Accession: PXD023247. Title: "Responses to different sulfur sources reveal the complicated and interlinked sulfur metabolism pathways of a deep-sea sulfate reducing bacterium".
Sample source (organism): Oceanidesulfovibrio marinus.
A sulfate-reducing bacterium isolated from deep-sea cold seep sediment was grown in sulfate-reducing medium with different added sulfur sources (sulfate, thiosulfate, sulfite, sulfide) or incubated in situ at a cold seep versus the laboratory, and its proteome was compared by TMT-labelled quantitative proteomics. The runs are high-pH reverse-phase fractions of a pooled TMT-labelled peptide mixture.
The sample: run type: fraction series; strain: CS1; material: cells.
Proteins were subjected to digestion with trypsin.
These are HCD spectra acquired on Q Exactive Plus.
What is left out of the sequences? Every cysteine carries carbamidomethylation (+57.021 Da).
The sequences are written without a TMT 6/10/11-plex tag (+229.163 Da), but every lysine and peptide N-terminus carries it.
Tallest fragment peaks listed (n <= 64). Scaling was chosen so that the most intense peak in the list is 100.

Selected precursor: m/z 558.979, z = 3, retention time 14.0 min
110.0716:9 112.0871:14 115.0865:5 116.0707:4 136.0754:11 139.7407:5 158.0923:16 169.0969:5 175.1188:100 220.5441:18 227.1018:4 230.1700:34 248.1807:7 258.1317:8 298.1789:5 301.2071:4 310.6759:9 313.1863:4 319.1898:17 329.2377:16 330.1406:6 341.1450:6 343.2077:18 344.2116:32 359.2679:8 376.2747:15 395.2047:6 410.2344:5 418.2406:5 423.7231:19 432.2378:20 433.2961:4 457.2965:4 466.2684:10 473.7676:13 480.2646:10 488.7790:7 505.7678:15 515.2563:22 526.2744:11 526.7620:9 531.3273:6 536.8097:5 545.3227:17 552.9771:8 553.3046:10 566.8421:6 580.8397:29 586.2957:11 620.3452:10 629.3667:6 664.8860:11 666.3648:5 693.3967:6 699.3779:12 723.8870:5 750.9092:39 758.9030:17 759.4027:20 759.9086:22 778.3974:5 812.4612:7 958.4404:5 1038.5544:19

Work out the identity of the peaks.
175.1188 is y1 +R, 515.2563 is y5, 258.1317 is y5^2, 586.2957 is y6 +A, 699.3779 is y7 +L, 812.4612 is y8 +I, 1038.5544 is y10 +PE, 666.3648 is y12^2 +HR, 344.2116 is b1 +N, 319.1898 is b3^2 +HR, 432.2378 is b5^2 +PE, 488.7790 is b6^2 +I, 545.3227 is b7^2 +L, 580.8397 is b8^2 +A, 629.3667 is b9^2 +P, 664.8860 is b10^2 +A, 693.3967 is b11^2 +G, 750.9092 is b12^2 +D, 158.0923 is y1-17, 330.1406 is y3-17, 620.3452 is b3-17, 310.6759 is b3-17^2, 423.7231 is b5-17^2, 480.2646 is b6-17^2, 536.8097 is b7-17^2, 552.9771 is precursor-18^3, 553.3046 is precursor-17^3, 169.0969 is internal AP, 227.1018 is internal PE, 341.1450 is internal PAGD, 110.0716 is imm(H), 112.0871 is imm(R-17), 230.1700 is intact tag

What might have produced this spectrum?
NHRPEILAPAGDR
Reliability: 99%

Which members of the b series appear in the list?
b1, b3, b5, b6, b7, b8, b9, b10, b11 and b12.

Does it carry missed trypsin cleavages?
Zero.

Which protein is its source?
U32 family peptidase (E8L03_19440, A0ABX6NJX4), residues 11 to 23 (not unique: other genes encoding it, 1).